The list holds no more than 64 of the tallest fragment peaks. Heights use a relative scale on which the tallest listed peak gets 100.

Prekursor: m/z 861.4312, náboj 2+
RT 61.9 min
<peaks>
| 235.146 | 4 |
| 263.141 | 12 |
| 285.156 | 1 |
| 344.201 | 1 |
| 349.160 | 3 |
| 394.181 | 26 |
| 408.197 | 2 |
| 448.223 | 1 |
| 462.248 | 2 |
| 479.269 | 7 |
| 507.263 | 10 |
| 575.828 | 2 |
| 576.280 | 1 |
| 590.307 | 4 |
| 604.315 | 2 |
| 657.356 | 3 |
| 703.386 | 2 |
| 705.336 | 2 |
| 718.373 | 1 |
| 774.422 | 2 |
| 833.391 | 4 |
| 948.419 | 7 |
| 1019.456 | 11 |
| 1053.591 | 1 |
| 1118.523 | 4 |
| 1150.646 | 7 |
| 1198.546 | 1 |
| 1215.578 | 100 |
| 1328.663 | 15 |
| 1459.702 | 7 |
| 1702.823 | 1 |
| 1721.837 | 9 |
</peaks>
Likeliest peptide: YVMLPVADQDQC[Propionamide]IR - 99%
Mods: propionamide on C12
Explained intensity: 91%
Cleavages seen: 10 of 13
Source protein: Haptoglobin (HP, P00738)
Precursor neutral mass: 1720.848 Da
Marked peaks: 235.146 [a2], 263.141 [b2], 344.201 [int VML], 394.181 [b3], 462.248 [y3], 479.269 [a4], 507.263 [b4], 590.307 [y4], 604.315 [b5], 703.386 [b6], 705.336 [y5], 774.422 [b7], 833.391 [y6], 948.419 [y7], 1019.456 [y8], 1118.523 [y9], 1198.546 [y10-NH3], 1215.578 [y10], 1328.663 [y11], 1459.702 [y12], 1721.837 [p]

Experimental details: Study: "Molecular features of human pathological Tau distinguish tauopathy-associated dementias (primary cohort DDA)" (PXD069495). Derived from Homo sapiens. The sample: material: cerebral cortex; clinical group: chronic traumatic encephalopathy; extract: sarkosyl-insoluble fraction. The peptides come from proteins digested with trypsin. Data acquired on timsTOF Pro.